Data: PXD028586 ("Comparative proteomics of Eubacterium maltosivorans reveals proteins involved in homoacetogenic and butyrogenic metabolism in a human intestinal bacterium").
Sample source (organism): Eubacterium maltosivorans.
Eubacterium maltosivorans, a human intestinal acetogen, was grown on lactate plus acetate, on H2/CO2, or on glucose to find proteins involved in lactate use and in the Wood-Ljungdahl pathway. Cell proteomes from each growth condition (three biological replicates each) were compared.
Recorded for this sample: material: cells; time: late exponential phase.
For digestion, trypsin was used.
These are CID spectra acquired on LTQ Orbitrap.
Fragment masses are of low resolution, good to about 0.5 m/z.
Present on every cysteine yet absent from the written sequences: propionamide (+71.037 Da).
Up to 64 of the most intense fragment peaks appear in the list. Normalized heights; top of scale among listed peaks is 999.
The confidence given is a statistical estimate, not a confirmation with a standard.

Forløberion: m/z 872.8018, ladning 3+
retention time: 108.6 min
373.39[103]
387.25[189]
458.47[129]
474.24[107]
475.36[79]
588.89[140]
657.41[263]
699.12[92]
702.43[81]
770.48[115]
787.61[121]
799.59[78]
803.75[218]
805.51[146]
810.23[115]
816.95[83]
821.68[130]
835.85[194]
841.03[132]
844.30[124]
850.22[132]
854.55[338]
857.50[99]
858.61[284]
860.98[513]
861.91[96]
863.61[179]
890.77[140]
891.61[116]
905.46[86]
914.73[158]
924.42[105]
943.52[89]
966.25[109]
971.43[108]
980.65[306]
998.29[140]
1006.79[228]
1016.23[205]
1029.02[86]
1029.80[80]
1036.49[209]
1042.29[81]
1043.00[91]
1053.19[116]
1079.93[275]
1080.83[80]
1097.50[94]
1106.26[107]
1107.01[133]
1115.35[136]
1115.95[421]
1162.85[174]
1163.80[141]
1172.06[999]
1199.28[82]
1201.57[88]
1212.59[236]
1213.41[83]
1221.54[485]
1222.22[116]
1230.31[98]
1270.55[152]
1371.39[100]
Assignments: 387.25: y3 | 458.47: y4 | 657.41: y6 | 770.48: y7 | 1201.57: b12 | 816.95: b17^2 | 924.42: b19^2 | 980.65: b20^2 | 1016.23: b21^2 | 1079.93: b22^2 | 1115.95: b23^2 | 1172.06: b24^2 | 1221.54: b25^2 | 858.61: b18-H2O^2
ID: EVATKTNDVAGDGTTTATLLAQAIVR (90%)
Chemical formula: C110H190N32O41; Monoisotopic mass: 2615.3766 Da; Precursor mass error: +2.7 ppm; Bond coverage: 9 of 25; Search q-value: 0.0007; Protein match: Chaperonin GroEL (groL, A0A4P9CBZ7); Protein's organism: Eubacterium maltosivorans; Observed mass: 2615.384 Da; Residues the ladder does not order: E1-D12, G13-A17, T18-L19